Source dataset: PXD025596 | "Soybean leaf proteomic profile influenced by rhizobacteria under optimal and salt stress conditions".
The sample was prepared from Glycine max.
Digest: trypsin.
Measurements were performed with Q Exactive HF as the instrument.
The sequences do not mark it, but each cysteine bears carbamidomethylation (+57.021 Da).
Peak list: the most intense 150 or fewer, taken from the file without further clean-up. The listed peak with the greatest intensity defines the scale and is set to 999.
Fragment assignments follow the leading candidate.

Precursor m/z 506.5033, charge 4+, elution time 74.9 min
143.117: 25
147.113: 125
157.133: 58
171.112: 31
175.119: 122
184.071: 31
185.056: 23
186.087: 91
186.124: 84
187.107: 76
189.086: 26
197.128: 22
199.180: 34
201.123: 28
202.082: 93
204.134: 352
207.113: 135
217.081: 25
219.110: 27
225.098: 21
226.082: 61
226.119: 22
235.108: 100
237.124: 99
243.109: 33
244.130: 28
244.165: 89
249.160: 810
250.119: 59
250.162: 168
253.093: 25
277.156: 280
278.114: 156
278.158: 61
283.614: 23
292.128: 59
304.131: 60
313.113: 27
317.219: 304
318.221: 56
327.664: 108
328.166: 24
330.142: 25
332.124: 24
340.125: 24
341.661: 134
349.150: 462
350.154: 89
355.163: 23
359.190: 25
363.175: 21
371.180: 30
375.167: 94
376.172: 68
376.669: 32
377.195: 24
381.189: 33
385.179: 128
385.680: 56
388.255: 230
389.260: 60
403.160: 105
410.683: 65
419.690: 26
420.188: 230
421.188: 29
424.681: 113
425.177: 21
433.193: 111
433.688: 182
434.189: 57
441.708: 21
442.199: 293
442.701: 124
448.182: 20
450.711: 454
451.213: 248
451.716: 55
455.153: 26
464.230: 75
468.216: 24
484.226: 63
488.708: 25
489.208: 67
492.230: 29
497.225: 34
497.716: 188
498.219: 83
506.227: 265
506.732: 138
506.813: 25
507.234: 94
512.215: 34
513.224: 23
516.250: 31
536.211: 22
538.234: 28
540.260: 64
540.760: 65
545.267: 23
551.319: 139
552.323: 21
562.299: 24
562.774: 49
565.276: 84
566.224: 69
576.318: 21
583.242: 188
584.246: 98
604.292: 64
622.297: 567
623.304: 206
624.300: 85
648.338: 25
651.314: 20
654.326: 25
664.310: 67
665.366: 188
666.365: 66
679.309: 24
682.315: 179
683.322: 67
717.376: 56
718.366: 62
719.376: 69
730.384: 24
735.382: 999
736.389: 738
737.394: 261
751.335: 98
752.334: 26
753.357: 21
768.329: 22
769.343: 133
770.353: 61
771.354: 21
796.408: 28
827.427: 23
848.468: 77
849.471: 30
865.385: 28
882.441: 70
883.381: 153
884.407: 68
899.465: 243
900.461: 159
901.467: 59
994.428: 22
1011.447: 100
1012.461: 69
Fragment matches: 147.113: y1 +K, 204.134: y2 +G, 317.219: y3 +I, 388.255: y4 +A, 551.319: y5 +Y, 665.366: y6 +N, 899.465: y8 +YA, 244.130: b2 +KD, 381.189: b3 +H, 468.216: b4 +S, 583.242: b5 +D, 292.128: b5(2+), 682.315: b6 +V, 341.661: b6(2+), 769.343: b7 +S, 385.179: b7(2+), 442.199: b8(2+) +N, 1011.447: b9 +Q, 562.774: b10(2+) +L, 186.124: y2-H2O, 187.107: y2-NH3, 648.338: y6-NH3, 719.376: y7-NH3, 882.441: y8-NH3, 226.119: b2-H2O, 363.175: b3-H2O, 566.224: b5-NH3, 283.614: b5-NH3(2+), 664.310: b6-H2O, 751.335: b7-H2O, 865.385: b8-H2O, 433.193: b8-H2O(2+), 433.688: b8-NH3(2+), 994.428: b9-NH3, 497.225: b9-H2O(2+), 497.716: b9-NH3(2+), 330.142: int SNQ, 340.125: int DHS, 349.150: int YAN, 420.188: int ANYA, 455.153: int DHSD, 512.215: int YANY, 318.221: y3+i, 350.154: int YAN+i, 385.680: b7(2+)+i, 389.260: y4+i, 421.188: int ANYA+i, 434.189: b8-NH3(2+)+i, 442.701: b8(2+)+i, 498.219: b9-NH3(2+)+i, 552.323: y5+i, 584.246: b5+i, 666.365: y6+i, 683.322: b6+i, 752.334: b7-H2O+i, 770.353: b7+i, 771.354: b7+2i, 900.461: y8+i, 901.467: y8+2i
Best match: KDHSDVSNQLYANYAIGK - near certain, 99%
Modified residues: none
Calculated mass: 2021.9807 Da
Mass error: +1.7 ppm
Share of listed intensity explained: 40%
Cleavages seen: 15 of 17
Precursor neutral mass: 2021.984 Da
Order not fixed by the main ion series: K1-D2, Y11-A12